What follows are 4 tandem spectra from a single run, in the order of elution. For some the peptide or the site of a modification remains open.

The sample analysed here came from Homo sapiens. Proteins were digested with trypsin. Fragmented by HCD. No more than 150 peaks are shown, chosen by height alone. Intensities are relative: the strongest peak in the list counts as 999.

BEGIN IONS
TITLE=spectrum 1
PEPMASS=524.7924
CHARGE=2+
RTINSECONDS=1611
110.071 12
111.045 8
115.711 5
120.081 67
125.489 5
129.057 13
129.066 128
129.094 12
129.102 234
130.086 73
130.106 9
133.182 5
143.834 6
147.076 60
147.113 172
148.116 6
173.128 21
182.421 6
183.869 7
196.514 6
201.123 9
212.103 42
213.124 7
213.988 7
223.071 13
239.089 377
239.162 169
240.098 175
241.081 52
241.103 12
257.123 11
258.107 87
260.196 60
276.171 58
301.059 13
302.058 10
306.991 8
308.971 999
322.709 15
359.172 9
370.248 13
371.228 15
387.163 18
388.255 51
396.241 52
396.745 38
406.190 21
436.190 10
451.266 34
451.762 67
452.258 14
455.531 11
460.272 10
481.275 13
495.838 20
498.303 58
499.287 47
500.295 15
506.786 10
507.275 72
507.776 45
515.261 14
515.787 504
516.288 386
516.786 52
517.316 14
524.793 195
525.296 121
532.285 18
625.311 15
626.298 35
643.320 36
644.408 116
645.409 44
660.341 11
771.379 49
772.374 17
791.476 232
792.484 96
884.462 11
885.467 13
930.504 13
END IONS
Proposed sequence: EQFKQQLK
ID confidence: high, 99%
Not ruled out: n/a
Intensity explained: 58%
From protein: U4/U6 small nuclear ribonucleoprotein Prp3 (PRPF3, O43395)
Position in protein: 291-298
Order not shown by the fragments: K4-Q5
Ions assigned: 147.11 is y1 | 260.20 is y2 | 388.26 is y3 | 644.41 is y5 | 322.71 is y5(2+) | 791.48 is y6 | 396.24 is y6(2+) | 460.27 is y7(2+) | 258.11 is b2 | 129.10 is y1-H2O | 130.09 is y1-NH3 | 371.23 is y3-NH3 | 498.30 is y4-H2O | 499.29 is y4-NH3 | 451.76 is y7-NH3(2+) | 240.10 is b2-H2O | 241.08 is b2-NH3 | 387.16 is b3-H2O | 515.26 is b4-H2O | 643.32 is b5-H2O | 771.38 is b6-H2O | 884.46 is b7-H2O | 515.79 is p-H2O(2+) | 524.79 is p(2+) | 257.12 is int QQ | 276.17 is int FK | 532.29 is int QFKQ | 120.08 is F immonium | 130.11 is y1-H2O M+1 | 148.12 is y1 M+1 | 241.10 is b2-H2O M+1 | 396.75 is y6(2+) M+1 | 516.29 is p-H2O(2+) M+1 | 516.79 is p-H2O(2+) M+2 | 525.30 is p(2+) M+1 | 645.41 is y5 M+1 | 792.48 is y6 M+1

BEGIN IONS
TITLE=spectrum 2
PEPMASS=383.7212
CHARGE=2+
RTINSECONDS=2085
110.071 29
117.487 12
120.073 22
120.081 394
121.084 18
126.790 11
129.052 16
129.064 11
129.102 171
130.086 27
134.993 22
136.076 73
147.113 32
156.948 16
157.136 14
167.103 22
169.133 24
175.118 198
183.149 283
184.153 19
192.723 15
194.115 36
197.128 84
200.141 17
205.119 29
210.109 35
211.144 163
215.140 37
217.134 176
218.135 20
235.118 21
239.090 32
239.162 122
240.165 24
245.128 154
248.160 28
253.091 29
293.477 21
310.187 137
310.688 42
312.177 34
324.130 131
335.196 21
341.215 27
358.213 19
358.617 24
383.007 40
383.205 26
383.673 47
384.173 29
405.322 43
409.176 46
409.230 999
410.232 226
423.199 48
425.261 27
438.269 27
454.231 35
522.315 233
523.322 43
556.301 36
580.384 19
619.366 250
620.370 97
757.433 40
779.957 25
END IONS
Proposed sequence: FPLPHR
ID confidence: fairly high, 95%
Not ruled out: n/a
Intensity explained: 68%
From protein: Large ribosomal subunit protein eL20 (RPL18A, Q02543)
Position in protein: 152-157
Order not shown by the fragments: none
Ions assigned: 175.12 is y1 | 312.18 is y2 | 409.23 is y3 | 522.32 is y4 | 619.37 is y5 | 310.19 is y5(2+) | 245.13 is b2 | 358.21 is b3 | 217.13 is a2 | 183.15 is int PL-CO | 211.14 is int PL | 235.12 is int PH | 110.07 is H immonium | 120.08 is F immonium | 121.08 is F immonium M+1 | 184.15 is int PL-CO M+1 | 218.14 is a2 M+1 | 310.69 is y5(2+) M+1 | 410.23 is y3 M+1 | 523.32 is y4 M+1 | 620.37 is y5 M+1

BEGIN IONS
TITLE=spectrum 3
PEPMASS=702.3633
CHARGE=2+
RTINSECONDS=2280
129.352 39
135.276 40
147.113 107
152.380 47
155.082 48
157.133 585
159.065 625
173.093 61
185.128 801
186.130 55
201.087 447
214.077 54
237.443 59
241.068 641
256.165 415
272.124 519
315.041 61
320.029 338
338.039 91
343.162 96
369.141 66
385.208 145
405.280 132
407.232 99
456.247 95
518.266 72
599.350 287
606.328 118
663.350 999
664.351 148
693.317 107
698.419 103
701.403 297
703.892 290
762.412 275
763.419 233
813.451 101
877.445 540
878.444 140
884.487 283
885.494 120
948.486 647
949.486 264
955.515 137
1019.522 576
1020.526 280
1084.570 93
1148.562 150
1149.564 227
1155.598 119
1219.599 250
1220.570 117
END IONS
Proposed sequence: ALAEAADVGAQM[Oxidation]IK
ID confidence: high, 99%
Not ruled out: n/a
Intensity explained: 74%
From protein: Speckle targeted PIP5K1A-regulated poly(A) polymerase (TUT1, Q9H6E5)
Position in protein: 152-165
Order not shown by the fragments: A1-L2, A10-Q11, M12-I13
Ions assigned: 147.11 is y1 | 407.23 is y3 | 606.33 is y5 | 663.35 is y6 | 762.41 is y7 | 877.45 is y8 | 948.49 is y9 | 1019.52 is y10 | 1148.56 is y11 | 1219.60 is y12 | 185.13 is b2 | 256.17 is b3 | 385.21 is b4 | 456.25 is b5 | 518.27 is y4-NH3 | 599.35 is y6-CH4SO | 698.42 is y7-CH4SO | 813.45 is y8-CH4SO | 884.49 is y9-CH4SO | 955.52 is y10-CH4SO | 1084.57 is y11-CH4SO | 1155.60 is y12-CH4SO | 157.13 is a2 | 173.09 is int AE-CO | 201.09 is int AE | 272.12 is int AEA | 343.16 is int AEAA | 186.13 is b2 M+1 | 664.35 is y6 M+1 | 763.42 is y7 M+1 | 878.44 is y8 M+1 | 885.49 is y9-CH4SO M+1 | 949.49 is y9 M+1 | 1020.53 is y10 M+1

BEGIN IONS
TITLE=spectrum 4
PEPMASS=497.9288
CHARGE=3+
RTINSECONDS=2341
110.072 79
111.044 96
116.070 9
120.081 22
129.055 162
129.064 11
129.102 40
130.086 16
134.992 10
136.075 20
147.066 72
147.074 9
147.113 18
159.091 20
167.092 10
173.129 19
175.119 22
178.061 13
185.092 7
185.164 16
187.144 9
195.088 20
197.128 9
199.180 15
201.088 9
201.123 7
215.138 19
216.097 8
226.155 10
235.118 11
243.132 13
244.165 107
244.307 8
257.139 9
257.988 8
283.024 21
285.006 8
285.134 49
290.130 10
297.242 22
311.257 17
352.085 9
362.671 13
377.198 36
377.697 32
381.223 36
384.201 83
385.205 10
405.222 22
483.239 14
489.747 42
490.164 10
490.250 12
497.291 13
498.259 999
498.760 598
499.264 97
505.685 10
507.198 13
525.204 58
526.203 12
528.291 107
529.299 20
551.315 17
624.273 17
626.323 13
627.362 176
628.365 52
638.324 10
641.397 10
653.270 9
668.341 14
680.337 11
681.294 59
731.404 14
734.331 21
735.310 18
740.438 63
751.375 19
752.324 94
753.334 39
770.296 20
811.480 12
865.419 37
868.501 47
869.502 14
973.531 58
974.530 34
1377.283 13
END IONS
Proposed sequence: GHNTN[Deamidated]VGAIVFHPK
ID confidence: medium, 70%
Not ruled out: GHN[Deamidated]TNVGAIVFHPK (very low, 25%)
Localization is not certain.
From protein: U4/U6 small nuclear ribonucleoprotein Prp4 (PRPF4, O43172)
Position in protein: 271-284
Ions assigned, assuming the first: 147.11 is y1 | 244.17 is y2 | 381.22 is y3 | 528.29 is y4 | 627.36 is y5 | 740.44 is y6 | 811.48 is y7 | 868.50 is y8 | 195.09 is b2 | 525.20 is b5 | 624.27 is b6 | 681.29 is b7 | 752.32 is b8 | 865.42 is b9 | 129.10 is y1-H2O | 130.09 is y1-NH3 | 226.16 is y2-H2O | 507.20 is b5-H2O | 735.31 is b8-NH3 | 167.09 is a2 | 129.06 is int GA | 216.10 is int NT | 235.12 is int HP | 257.14 is int FH-CO | 285.13 is int FH | 384.20 is int VFH | 110.07 is H immonium | 120.08 is F immonium | 385.21 is int VFH M+1 | 526.20 is b5 M+1 | 529.30 is y4 M+1 | 628.37 is y5 M+1 | 753.33 is b8 M+1 | 869.50 is y8 M+1